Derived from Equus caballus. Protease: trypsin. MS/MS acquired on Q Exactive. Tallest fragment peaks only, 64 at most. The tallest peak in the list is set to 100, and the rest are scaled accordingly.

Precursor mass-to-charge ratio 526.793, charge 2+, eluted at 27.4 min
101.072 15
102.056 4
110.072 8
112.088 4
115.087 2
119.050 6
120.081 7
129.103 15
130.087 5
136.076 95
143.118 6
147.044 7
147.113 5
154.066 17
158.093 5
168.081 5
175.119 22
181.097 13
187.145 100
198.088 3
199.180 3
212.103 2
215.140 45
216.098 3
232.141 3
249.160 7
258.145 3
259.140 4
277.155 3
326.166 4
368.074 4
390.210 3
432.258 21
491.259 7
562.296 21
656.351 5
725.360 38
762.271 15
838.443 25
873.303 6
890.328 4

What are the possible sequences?
TLIYATNTR - confident, 99%

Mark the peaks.
m/z 112.088: immonium R-NH3
m/z 136.076: immonium Y
m/z 158.093: y1-NH3+
m/z 175.119: y1+
m/z 187.145: a2+
m/z 198.088: internal-TN-H2O
m/z 215.140: b2+
m/z 216.098: internal-TN
m/z 249.160: internal-IY-CO
m/z 259.140: y2-NH3+
m/z 277.155: internal-IY
m/z 390.210: y3+
m/z 491.259: y4+
m/z 562.296: y5+
m/z 725.360: y6+
m/z 838.443: y7+